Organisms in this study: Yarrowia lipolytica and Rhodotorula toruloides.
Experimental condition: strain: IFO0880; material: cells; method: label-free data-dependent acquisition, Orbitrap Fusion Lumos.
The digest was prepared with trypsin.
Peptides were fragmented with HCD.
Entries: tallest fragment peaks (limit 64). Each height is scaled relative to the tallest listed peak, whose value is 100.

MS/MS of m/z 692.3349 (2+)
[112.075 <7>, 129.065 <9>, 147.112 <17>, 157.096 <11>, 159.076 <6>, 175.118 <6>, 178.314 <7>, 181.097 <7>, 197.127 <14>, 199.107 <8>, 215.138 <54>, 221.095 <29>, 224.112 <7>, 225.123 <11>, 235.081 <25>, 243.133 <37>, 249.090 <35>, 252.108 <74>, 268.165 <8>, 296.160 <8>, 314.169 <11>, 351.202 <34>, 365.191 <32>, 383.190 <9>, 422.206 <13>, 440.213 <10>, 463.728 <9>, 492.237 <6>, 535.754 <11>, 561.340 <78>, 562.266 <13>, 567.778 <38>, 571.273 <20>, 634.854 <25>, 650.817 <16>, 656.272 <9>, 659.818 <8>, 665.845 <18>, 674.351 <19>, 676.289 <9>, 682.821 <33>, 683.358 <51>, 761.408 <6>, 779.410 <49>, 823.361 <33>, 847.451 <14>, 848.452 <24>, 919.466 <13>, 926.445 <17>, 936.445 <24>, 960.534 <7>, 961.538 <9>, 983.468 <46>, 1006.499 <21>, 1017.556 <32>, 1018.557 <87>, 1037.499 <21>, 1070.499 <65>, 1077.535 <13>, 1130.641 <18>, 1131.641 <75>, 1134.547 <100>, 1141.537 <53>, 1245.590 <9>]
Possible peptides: {"ELASGM[Oxidation]SMPIGFK": "99%"}
Molecular formula: C60H98N14O19S2
Calculated monoisotopic mass: 1382.6574 Da
Mass error: -1.6 ppm
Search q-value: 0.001
Neutral mass: 1382.655 Da
Residues whose order the peaks leave open: E1-L2, S7-M8, P9-I10, G11-F12
Annotated peaks: 561.340 is y5; 1070.499 is y10; 215.138 is a2; 1141.537 is y11; 779.410 is y7; 983.468 is y9; 243.133 is b2; 351.202 is y3; 1006.499 is y10-CH4SO; 571.273 is y11 2+; 926.445 is y8; 147.112 is y1; 919.466 is y9-CH4SO; 562.266 is y11-H2O 2+; 1077.535 is y11-CH4SO; 535.754 is y10 2+; 225.123 is b2-H2O; 314.169 is b3; 440.213 is b5-H2O; 383.190 is b4-H2O; 463.728 is y8 2+; 296.160 is b3-H2O; 268.165 is int PIG; 761.408 is y7-H2O; 492.237 is y9 2+
Another precursor seems to contribute: NHLGLSELITER, charge 2, m/z 691.37; its peaks: 175.118 is y1; 252.108 is b2; 365.191 is b3; 847.451 is y7; 960.534 is y8; 1017.556 is y9; 1130.641 is y10